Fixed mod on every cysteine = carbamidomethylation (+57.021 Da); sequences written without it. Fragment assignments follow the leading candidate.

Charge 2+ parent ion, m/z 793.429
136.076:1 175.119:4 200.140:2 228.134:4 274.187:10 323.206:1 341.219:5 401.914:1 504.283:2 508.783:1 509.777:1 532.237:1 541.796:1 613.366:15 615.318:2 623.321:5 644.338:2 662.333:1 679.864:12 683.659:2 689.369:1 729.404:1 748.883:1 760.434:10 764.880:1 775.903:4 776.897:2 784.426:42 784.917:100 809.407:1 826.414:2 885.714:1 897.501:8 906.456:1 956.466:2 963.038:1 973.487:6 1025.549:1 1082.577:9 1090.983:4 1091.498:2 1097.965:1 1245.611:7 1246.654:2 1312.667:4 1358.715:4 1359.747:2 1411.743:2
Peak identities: 175.119: y1, 274.187: y2, 613.366: y5, 760.434: y6, 897.501: y7, 1025.549: y8, 1082.577: y9, 541.796: y9++, 623.321: y10++, 1358.715: y11, 679.864: y11++, 729.404: y12++, 228.134: b2, 341.219: b3, 504.283: b4, 689.369: b6, 826.414: b7, 973.487: b8, 1312.667: b11, 1411.743: b12, 323.206: b3-H2O, 956.466: b8-NH3, 200.140: a2, 784.426: prec-H2O++, 784.917: prec-NH3++, 136.076: Imm-Y
Interpretation: QVLYGQHFPIEVR
Reliability: 99%
Alternative assignments: nothing close
Modified residues: none; Formula: C74H112N20O19; Calculated mass: 1584.8413 Da; Matched intensity: 86%; Backbone bonds with an ion: 10 of 12; Measured neutral mass: 1584.843 Da; Order taken from the database: P9-E11

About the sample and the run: The sample material stems from Homo sapiens. How were the ions fragmented? By HCD.